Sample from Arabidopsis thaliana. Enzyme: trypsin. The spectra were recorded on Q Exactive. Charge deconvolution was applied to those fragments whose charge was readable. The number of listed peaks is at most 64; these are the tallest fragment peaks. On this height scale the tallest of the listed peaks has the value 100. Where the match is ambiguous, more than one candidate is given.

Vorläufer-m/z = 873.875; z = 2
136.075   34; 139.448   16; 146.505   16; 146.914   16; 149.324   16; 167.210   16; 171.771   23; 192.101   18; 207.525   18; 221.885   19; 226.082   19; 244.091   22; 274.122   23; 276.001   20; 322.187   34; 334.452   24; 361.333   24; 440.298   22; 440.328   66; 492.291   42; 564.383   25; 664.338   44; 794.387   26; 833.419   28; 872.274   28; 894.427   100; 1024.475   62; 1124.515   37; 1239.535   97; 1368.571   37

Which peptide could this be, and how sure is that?
YTNEDTETEGDGIFR 99%

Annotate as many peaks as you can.
* 894.427 = y8
* 1239.535 = y11
* 664.338 = y6
* 492.291 = y4
* 1124.515 = y10
* 136.075 = imm(Y)
* 322.187 = y2
* 244.091 = internal-NE
* 226.082 = internal-NE-H2O

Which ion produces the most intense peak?
m/z 894.427 is due to y8, that is, the last 8 residues (TEGDGIFR), charge 1+.

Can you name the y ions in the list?
y2, y4, y6, y8, y10 and y11.

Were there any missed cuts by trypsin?
No missed cleavages.

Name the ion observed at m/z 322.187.
m/z: 322.187 | Ion: y2 | Description: the last 2 residues (FR), charge 1+